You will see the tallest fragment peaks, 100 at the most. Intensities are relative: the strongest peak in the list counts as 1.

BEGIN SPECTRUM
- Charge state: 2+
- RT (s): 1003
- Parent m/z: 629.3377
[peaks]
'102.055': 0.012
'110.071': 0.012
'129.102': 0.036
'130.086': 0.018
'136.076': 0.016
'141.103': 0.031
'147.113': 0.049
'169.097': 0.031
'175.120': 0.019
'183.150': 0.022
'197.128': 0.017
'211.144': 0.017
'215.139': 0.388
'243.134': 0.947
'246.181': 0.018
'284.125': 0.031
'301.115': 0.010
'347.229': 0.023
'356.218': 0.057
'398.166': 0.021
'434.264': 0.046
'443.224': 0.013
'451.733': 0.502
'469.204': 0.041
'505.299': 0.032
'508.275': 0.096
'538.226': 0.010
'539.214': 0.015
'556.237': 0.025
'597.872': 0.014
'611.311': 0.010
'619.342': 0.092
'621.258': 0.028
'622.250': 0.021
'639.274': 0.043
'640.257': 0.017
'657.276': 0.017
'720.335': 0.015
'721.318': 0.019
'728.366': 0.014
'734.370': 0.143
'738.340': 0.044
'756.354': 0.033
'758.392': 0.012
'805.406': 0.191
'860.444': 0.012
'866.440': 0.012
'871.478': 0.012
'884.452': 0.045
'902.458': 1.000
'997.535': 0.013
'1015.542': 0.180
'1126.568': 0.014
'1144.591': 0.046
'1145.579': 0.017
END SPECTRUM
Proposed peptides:
  IELPADNASTVK - 50%
  IEIPADNASTVK - 50%
These differ only by I and L, which have the same mass.
Observed mass: 1256.661 Da
Fragment ions (best match): 147.113 -> y(1) +K, 246.181 -> y(2) +V, 347.229 -> y(3) +T, 434.264 -> y(4) +S, 505.299 -> y(5) +A, 619.342 -> y(6) +N, 734.370 -> y(7) +D, 805.406 -> y(8) +A, 902.458 -> y(9) +P, 451.733 -> y(9)²⁺, 1015.542 -> y(10) +L, 508.275 -> y(10)²⁺, 1144.591 -> y(11) +E, 243.134 -> b(2) +IE, 356.218 -> b(3) +L, 129.102 -> y(1)-H2O, 130.086 -> y(1)-NH3, 884.452 -> y(9)-H2O, 443.224 -> y(9)-NH3²⁺, 997.535 -> y(10)-H2O, 1126.568 -> y(11)-H2O, 215.139 -> a(2), 141.103 -> int. PA-CO, 169.097 -> int. PA, 183.150 -> int. LP-CO, 211.144 -> int. LP, 284.125 -> int. PAD, 301.115 -> int. ADN, 398.166 -> int. PADN, 469.204 -> int. PADNA, 556.237 -> int. PADNAS, 102.055 -> immonium E

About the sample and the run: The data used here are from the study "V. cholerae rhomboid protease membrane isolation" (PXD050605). Material from Vibrio cholerae O1 biovar El Tor str. N16961 was analysed. Recorded for this sample: strain: N16961; material: membrane fraction; fraction: gel band 10. Protein cleavage by trypsin. Which instrument? Orbitrap Fusion Lumos.